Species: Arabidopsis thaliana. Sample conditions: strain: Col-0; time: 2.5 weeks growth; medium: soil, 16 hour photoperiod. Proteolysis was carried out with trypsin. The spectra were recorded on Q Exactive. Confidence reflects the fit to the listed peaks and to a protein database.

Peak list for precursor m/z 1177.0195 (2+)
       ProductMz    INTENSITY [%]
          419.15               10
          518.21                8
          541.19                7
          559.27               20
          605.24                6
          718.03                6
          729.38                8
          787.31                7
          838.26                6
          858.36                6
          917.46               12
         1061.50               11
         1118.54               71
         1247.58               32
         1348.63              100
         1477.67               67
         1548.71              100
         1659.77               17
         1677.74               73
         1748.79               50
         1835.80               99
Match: N[+0.9840]SSEVSAEAETEGGSSTAVDEAPK (95%)
Elemental formula: C93H149N25O46
Theoretical neutral mass: 2352.0089 Da
Error: +6.6 ppm
Explained intensity: 97%
Measured neutral mass: 2352.024 Da
Order taken from the database: N1-E4, G14-S15, S16-T17, A18-V19, D20-K24
Peak labels: 419.15 -> b4; 518.21 -> b5; 559.27 -> y5; 605.24 -> b6; 729.38 -> y7; 787.31 -> b8-H2O; 858.36 -> b9-H2O; 917.46 -> y9; 1061.50 -> y11; 1118.54 -> y12; 1247.58 -> y13; 1348.63 -> y14; 1477.67 -> y15; 1548.71 -> y16; 1659.77 -> y17-H2O; 1677.74 -> y17; 1748.79 -> y18; 1835.80 -> y19